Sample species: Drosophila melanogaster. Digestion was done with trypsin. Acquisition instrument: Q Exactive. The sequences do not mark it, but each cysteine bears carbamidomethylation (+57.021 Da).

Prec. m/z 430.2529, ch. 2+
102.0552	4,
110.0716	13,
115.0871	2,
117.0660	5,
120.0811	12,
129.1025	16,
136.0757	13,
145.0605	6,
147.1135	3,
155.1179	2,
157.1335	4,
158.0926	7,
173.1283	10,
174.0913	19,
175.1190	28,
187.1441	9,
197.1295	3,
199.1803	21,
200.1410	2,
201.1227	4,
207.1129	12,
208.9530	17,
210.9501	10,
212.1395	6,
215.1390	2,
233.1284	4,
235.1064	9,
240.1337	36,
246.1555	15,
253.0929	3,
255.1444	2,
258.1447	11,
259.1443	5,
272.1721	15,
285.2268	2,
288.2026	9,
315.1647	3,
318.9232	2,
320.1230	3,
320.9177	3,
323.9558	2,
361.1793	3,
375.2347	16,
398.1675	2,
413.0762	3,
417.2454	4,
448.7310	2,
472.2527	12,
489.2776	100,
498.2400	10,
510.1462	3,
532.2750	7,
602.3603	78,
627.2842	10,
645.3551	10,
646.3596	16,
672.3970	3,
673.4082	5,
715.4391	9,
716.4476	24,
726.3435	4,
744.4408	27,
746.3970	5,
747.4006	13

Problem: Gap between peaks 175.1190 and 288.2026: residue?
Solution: Delta = 113.0836; match: leucine or isoleucine (L/I) (residue mass 113.0841).

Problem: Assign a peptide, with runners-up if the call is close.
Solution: GSLINSLR (confidence 99%)

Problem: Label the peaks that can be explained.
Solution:
| m/z | ion |
|---|---|
| 489.2776 | y4 |
| 602.3603 | y5 |
| 240.1337 | b3-H2O |
| 175.1190 | y1 |
| 375.2347 | y3 |
| 472.2527 | y4-NH3 |
| 258.1447 | b3 |
| 173.1283 | internal SL-CO |
| 715.4391 | y6 |
| 288.2026 | y2 |
| 158.0926 | y1-NH3 |
| 145.0605 | b2 |
| 117.0660 | a2 |
| 201.1227 | internal SL |
| 315.1647 | internal INS |

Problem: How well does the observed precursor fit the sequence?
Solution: The m/z should be 430.2534 in theory, so the error is -1.2 ppm.

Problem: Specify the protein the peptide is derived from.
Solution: Dynein-1, subspecies f (Dhc98D, Q9VAV5), residues 285 to 292; the same sequence is also encoded elsewhere (other genes: 1).

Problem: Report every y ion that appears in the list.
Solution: y1, y2, y3, y4, y5 and y6.